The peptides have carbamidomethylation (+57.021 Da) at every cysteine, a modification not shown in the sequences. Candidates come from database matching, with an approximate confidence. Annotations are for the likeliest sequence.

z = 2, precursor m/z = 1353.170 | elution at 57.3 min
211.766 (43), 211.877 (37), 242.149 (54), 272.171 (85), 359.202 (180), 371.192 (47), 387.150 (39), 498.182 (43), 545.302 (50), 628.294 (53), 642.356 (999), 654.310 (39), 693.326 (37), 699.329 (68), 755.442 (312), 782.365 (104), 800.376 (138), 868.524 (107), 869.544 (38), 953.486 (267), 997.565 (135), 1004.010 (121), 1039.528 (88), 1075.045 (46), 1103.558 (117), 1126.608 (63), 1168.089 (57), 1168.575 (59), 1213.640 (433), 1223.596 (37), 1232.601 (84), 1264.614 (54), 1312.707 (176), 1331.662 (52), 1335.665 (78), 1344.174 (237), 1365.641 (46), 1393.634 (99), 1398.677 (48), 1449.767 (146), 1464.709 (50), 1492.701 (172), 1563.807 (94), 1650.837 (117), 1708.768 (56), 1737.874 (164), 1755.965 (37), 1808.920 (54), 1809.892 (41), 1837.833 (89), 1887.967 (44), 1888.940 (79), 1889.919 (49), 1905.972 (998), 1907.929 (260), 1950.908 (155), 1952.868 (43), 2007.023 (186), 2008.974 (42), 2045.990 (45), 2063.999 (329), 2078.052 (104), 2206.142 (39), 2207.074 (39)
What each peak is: 642.36 y6; 1905.97 y18; 1213.64 y11; 2064.00 b20; 755.44 y7; 953.49 y18++; 1344.17 precursor-H2O++; 2007.02 y19; 359.20 y3; 1312.71 y12; 1492.70 b15; 1737.87 y16; 1950.91 b19; 1449.77 y13; 800.38 b8; 997.57 y9; 1004.01 y19++; 1650.84 y15; 1103.56 y22++; 868.52 y8; 2078.05 y20; 782.37 b8-H2O; 1393.63 b14; 1563.81 y14; 1837.83 b18; 1039.53 y20++; 272.17 y2; 1232.60 y24++; 1888.94 y18-NH3; 699.33 b7; 1126.61 y10; 1168.09 y23++; 1708.77 b17; 1808.92 y17; 242.15 b2; 628.29 b6; 545.30 y5; 1464.71 a15; 371.19 b3; 1365.64 a14; 1075.05 y21++; 2045.99 b20-H2O; 1887.97 y18-H2O; 387.15 int QEE; 1223.60 y24-H2O++
Possible identities:
1) LQEEGAATPASSNHVSEEILPSVSPR	99%
Theoretical neutral mass: 2704.3304 Da
Share of listed intensity explained: 87%
Cleavages seen: 22 of 25
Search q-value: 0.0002

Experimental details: The sample was sourced from Segatella baroniae B14. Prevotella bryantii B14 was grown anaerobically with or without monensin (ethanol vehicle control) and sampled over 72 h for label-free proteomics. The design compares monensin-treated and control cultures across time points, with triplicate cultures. Sample details: strain: B14; material: cells; medium: M2-B. Protease used: trypsin. Fragmentation was carried out by HCD, with Q Exactive HF as the instrument.